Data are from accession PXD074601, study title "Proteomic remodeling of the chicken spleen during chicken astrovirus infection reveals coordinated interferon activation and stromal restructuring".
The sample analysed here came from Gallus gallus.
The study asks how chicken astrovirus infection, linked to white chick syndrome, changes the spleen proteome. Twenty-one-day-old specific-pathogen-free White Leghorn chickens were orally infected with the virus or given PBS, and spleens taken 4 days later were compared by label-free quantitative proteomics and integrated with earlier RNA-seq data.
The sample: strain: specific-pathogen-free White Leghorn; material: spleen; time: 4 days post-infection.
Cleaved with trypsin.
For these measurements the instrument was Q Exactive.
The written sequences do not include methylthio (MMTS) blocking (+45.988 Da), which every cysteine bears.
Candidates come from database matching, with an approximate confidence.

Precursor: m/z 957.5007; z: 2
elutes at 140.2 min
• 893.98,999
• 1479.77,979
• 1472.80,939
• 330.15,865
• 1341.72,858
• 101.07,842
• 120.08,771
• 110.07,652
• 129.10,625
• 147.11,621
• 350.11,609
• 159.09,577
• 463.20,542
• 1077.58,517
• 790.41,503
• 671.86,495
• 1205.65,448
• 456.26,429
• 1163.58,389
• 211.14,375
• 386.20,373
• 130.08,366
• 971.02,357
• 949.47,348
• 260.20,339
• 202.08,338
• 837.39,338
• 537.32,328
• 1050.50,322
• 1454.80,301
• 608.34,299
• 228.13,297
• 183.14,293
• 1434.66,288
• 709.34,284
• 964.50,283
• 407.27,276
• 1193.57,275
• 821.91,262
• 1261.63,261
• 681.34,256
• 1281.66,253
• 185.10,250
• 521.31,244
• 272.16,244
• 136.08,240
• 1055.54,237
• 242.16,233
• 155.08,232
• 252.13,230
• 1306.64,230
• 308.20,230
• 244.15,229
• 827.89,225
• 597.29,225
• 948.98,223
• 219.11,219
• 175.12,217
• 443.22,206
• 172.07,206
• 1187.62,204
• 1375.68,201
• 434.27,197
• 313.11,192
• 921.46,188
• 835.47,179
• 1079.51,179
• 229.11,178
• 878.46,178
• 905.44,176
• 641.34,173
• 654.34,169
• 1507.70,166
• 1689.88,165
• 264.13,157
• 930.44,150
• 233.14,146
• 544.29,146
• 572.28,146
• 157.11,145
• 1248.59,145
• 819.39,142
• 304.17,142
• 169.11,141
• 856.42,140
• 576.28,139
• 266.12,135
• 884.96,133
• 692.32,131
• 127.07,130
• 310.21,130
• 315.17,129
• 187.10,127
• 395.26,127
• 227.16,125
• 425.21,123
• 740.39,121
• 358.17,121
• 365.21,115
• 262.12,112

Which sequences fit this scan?
SALNWHQLENLSNFIK, very high

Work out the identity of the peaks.
ion	m/z
Q immonium	101.07
F immonium	120.08
H immonium	110.07
y1	147.11
y9	1077.58
y11^2+	671.86
y10	1205.65
b4	386.20
prec-NH3^2+ 13C	949.47
y2	260.20
b7	837.39
y5	608.34
b6	709.34
y8	964.50
y3	407.27
b10	1193.57
y13^2+	821.91
a6	681.34
y4	521.31
b3	272.16
b11	1306.64
b14^2+	827.89
b10^2+	597.29
prec-NH3^2+	948.98
y10-H2O	1187.62
b12-H2O	1375.68
y7	835.47
b9	1079.51
y14^2+	878.46
b13	1507.70
a5	544.29
b5	572.28
b7-H2O	819.39
b6-NH3	692.32
internal-NLS	315.17
Looks chimeric with: SNQLPLVIEFTEQTAPK, charge 2, m/z 958.01; its peaks: b2 202.08, b4 443.22, y8 921.46, y9 1050.50, y13 1472.80